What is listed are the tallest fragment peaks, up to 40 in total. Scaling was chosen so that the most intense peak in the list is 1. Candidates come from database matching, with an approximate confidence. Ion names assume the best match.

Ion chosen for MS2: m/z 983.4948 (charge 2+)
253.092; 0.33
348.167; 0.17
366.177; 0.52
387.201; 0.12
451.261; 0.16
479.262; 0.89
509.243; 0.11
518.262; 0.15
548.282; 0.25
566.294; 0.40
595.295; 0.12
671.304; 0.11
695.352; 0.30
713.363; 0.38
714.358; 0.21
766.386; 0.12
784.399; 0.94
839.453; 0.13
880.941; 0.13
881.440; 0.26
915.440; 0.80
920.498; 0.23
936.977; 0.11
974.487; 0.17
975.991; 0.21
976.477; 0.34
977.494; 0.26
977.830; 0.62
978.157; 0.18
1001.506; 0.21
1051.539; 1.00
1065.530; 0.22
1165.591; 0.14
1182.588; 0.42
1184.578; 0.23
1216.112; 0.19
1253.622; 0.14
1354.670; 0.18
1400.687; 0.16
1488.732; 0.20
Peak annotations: y8 at 1051.539; y9 +M at 1182.588; y10 +A at 1253.622; y11 +F at 1400.687; b2 +HD at 253.092; b3 +I at 366.177; b4 +I at 479.262; b5 +S at 566.294; b6 +F at 713.363; b7 +A at 784.399; b8 +M at 915.440; b3-H2O at 348.167; b5-H2O at 548.282; b6-H2O at 695.352; b7-H2O at 766.386; parent-H2O 2+ at 974.487
Rank 1: HDIISFAMPYMIQIMR
Confidence: probable, 90%
Mods: none; Elemental formula: C89H140N22O22S3; Calculated mass: 1964.9675 Da; Precursor mass error: +3.9 ppm; Intensity explained: 59%; Bond coverage: 7 of 15; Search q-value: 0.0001

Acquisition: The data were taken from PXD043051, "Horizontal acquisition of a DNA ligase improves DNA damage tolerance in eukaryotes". The sample under study is from Adineta vaga. The proteins underwent trypsin digestion. Recorded on timsTOF Pro.